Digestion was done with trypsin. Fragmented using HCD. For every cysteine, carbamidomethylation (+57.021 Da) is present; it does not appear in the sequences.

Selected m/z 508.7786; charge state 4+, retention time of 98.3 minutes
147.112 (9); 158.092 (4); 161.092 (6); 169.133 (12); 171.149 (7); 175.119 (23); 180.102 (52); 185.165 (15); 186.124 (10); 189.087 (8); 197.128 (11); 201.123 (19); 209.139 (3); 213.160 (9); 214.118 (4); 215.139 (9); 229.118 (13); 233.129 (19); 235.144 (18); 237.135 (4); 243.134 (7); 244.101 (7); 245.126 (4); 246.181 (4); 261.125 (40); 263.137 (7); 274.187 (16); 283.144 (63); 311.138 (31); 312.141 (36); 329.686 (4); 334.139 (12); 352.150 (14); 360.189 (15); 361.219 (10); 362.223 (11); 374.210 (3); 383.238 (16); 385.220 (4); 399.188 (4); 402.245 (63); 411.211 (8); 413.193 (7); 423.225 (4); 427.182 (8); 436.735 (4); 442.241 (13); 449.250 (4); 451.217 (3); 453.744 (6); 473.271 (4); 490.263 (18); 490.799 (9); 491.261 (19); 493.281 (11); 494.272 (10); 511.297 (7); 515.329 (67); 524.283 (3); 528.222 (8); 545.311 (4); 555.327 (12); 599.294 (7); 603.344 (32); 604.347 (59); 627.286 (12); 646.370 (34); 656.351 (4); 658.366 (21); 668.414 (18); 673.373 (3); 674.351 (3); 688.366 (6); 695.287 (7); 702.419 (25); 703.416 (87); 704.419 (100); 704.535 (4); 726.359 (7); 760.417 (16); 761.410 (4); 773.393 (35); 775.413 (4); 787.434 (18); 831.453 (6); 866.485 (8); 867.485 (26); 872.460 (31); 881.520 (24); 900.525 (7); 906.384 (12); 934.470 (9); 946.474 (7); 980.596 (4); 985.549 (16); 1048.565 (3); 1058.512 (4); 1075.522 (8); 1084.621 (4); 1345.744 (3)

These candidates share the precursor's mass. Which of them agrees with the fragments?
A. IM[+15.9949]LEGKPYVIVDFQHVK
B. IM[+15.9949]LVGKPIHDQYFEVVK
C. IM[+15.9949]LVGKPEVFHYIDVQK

A, peptide IM[+15.9949]LEGKPYVIVDFQHVK. b and y ions matched in the spectrum: 17 for A, 5 for B and 4 for C.

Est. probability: 0.99
Annotation: [(147.112, "y1"), (246.181, "y2"), (383.238, "y3"), (511.297, "y4"), (658.366, "y5"), (329.686, "y5²⁺"), (773.393, "y6"), (872.460, "y7"), (436.735, "y7²⁺"), (985.549, "y8"), (493.281, "y8²⁺"), (1084.621, "y9"), (261.125, "b2"), (374.210, "b3"), (688.366, "b6"), (524.283, "b9²⁺"), (761.410, "b13²⁺"), (494.272, "y4-NH3"), (197.128, "b2-CH4SO"), (233.129, "a2")]